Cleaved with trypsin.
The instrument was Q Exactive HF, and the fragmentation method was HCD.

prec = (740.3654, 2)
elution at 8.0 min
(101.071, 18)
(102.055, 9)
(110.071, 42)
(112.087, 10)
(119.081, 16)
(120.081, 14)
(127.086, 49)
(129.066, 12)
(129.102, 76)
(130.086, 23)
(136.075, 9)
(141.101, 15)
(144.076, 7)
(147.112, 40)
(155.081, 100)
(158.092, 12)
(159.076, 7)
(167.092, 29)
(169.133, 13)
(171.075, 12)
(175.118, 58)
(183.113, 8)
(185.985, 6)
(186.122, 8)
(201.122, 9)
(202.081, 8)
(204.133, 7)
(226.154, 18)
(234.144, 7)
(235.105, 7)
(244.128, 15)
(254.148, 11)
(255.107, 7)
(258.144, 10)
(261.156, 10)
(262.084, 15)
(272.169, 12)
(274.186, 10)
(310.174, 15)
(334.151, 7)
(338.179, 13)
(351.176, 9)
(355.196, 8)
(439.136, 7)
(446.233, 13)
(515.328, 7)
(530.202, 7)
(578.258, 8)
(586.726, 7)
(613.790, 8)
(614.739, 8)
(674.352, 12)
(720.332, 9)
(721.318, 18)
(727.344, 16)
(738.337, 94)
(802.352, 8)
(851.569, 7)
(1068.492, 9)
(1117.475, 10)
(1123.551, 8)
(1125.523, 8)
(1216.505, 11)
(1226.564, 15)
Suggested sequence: GPVTGNNISH[Carbamidomethyl]ANNK, 75% or something unlisted, 25%
Neutral mass: 1478.716 Da
Interpreted peaks:
* 110.071 = H immonium
* 127.086 = a2
* 129.102 = y1-18
* 130.086 = y1-17
* 147.112 = y1
* 155.081 = b2
* 226.154 = a3
* 244.128 = y2-17
* 254.148 = b3
* 258.144 = int. VTG
* 261.156 = y2
* 355.196 = b4
* 446.233 = y4
* 613.790 = y11^2
* 727.344 = y6
* 1125.523 = y10